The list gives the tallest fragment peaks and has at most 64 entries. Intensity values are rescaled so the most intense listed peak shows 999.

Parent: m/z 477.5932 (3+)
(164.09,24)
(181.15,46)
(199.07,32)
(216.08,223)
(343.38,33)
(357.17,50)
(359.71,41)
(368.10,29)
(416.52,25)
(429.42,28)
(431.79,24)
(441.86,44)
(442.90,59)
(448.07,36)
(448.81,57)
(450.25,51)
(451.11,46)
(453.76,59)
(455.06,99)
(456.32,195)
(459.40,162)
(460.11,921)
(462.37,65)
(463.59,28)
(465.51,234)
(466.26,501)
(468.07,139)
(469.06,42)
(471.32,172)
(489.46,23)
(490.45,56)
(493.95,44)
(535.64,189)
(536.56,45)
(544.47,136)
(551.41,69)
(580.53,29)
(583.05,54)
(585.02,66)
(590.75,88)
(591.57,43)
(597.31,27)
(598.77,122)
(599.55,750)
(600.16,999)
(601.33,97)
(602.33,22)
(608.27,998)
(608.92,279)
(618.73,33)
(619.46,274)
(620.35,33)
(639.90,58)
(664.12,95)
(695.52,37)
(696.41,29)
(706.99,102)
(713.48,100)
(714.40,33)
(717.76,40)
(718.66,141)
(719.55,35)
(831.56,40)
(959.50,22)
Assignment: SQQQQLVESLHK(+6.02) (confidence 0.99)
Monoisotopic mass: 1429.7621 Da
Precursor error: -3.0 ppm
Bond coverage: 7 of 11
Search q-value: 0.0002
Species: Mus musculus
Peak labels:
b2: 216.08
y7^2: 416.52
b8^2 or y8-H2O^2: 471.32
y4: 490.45
y9-H2O^2: 535.64
y9^2: 544.47
y10-H2O^2: 599.55
b5 or y10-NH3^2: 600.16
y10^2: 608.27
y5: 619.46
y5 isotope: 620.35
b11^2: 639.90
b6: 713.48
b6 isotope: 714.40
y6: 718.66
y6 isotope: 719.55
y7: 831.56

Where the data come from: Biological source: Mus musculus. Conditions of this sample: strain: TtT/GF; material: cultured cells; silac mix: vehicle (light) and TGFβ (heavy); fraction: fraction 15. Digestion enzyme: trypsin. Spectra from LTQ Orbitrap. Fragment tolerance: 0.5 m/z.